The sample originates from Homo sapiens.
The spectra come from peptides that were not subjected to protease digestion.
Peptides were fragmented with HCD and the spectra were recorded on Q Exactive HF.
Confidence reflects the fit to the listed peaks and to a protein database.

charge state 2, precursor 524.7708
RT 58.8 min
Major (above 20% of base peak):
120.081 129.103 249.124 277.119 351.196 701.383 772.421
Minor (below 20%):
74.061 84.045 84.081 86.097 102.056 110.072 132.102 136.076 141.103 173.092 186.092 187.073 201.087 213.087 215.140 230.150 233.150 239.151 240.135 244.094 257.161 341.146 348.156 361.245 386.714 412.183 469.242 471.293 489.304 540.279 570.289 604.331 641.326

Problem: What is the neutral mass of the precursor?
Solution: From (m/z − 1.00728) × 2 we get 1047.527 Da.

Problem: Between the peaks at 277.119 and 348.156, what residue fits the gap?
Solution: Peak-to-peak difference 71.037; matches alanine (A), residue mass 71.037.

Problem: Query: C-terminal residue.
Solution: That is leucine or isoleucine (L/I).

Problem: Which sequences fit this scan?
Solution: FEAPDQKTL
Assignment confidence: firm, 99%
Could also be: none close

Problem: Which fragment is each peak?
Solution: y1 = 132.102, y2 = 233.150, y3 = 361.245, y4 = 489.304, y5 = 604.331, y6 = 701.383, y6^2 = 351.196, y7 = 772.421, y7^2 = 386.714, b2 = 277.119, b3 = 348.156, y2-18 = 215.140, y4-18 = 471.293, a2 = 249.124, int. EA-28 = 173.092, int. EA = 201.087, int. PD = 213.087, int. KT = 230.150, int. DQ = 244.094, int. QK = 257.161, int. PDQ = 341.146, int. APDQ = 412.183, int. PDQK = 469.242, int. PDQKT = 570.289, Imm-T = 74.061, Imm-E-18 = 84.045, Imm-K-17 = 84.081, Imm-L/I = 86.097, Imm-E = 102.056, Imm-F = 120.081